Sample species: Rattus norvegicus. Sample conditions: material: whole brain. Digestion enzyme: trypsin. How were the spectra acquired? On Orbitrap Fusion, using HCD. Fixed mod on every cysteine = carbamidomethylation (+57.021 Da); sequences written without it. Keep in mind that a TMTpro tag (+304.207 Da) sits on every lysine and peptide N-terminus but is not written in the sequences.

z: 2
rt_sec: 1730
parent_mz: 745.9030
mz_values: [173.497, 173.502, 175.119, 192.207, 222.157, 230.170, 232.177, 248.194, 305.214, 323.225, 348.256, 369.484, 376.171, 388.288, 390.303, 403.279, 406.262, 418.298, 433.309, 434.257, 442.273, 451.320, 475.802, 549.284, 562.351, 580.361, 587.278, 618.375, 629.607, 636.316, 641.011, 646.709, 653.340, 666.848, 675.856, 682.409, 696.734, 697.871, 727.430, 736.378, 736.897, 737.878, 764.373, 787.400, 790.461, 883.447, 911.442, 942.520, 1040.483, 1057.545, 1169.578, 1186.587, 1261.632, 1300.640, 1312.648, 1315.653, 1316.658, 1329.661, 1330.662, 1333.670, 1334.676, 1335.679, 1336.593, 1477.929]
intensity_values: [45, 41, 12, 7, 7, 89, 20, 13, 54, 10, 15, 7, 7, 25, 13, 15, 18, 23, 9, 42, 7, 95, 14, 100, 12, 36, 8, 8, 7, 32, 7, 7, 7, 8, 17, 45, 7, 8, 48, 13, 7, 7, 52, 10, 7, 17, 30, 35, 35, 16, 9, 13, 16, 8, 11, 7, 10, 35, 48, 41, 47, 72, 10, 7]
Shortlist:
1) EDSQFEK (prob. 0.99)
Mods: only the fixed ones | Elemental formula: C53[13C]14H105N11[15N]4O22 | Error: +0.3 ppm | Backbone bonds with an ion: 6 of 6 | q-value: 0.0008 | From protein: MKI67 FHA domain-interacting nucleolar phosphoprotein (Nifk, Q5RJM0) | Location: 18-24 | Precursor neutral mass: 1489.791 Da
Explained peaks: b2 (549.284); y1 (451.320); cleaved tag (305.214); b4 (764.373); y3 (727.430); b1 (434.257); y2 (580.361); b6 (1040.483); y5 (942.520); b3 (636.316); b5 (911.442); a1 (406.262); a5 (883.447); y6 (1057.545); a4 (736.378); y2-H2O (562.351); y1-H2O (433.309); precursor-H2O++ (736.897)